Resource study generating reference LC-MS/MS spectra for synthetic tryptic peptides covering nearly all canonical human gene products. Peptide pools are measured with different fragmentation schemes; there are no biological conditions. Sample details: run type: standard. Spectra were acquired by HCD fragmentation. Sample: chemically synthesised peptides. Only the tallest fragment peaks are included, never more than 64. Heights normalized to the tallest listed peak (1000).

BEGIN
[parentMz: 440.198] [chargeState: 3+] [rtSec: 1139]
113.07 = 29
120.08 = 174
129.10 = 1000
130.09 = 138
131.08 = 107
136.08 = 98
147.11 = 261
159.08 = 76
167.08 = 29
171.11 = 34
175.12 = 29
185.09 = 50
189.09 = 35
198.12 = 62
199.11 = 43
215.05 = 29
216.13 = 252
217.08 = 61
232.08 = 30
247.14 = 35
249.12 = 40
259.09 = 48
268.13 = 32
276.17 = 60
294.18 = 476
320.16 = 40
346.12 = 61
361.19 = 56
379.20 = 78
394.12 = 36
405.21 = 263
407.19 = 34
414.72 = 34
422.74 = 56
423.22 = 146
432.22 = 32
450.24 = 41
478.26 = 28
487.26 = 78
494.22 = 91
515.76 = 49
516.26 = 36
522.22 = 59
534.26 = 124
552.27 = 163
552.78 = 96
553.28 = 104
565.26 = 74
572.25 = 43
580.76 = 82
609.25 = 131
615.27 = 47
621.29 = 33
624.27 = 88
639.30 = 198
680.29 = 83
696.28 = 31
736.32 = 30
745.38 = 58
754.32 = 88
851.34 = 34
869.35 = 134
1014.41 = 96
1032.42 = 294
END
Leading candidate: ASKYDDSEEFK
Certainty: 99%
Chemical formula: C57H83N13O23
Share of listed intensity explained: 83%
Observed mass: 1317.572 Da
Order not fixed by the main ion series: none
Interpreted peaks:
y1 +K	147.11
y2 +F	294.18
y3 +E	423.22
y4 +E	552.27
y5 +S	639.30
y6 +D	754.32
y7 +D	869.35
y8 +Y	1032.42
y9^2 +K	580.76
y10^2 +S	624.27
b2 +AS	159.08
b4 +KY	450.24
b5 +D	565.26
b6 +D	680.29
y1-18	129.10
y1-17	130.09
y2-18	276.17
y3-18	405.21
y4-18	534.26
y5-18	621.29
y6-18	736.32
y7-18	851.34
y8-18	1014.41
y9-17^2	572.25
y10-18^2	615.27
b4-18	432.22
a2	131.08
int(SE-28)	189.09
int(SK-18)	198.12
int(SK)	216.13
int(SE)	217.08
int(EE)	259.09
int(SEE)	346.12
int(SKY-18)	361.19
int(SKY)	379.20
int(YDD)	394.12
int(KYD)	407.19
int(SKYD)	494.22
int(KYDD)	522.22
imm(F)	120.08
imm(Y)	136.08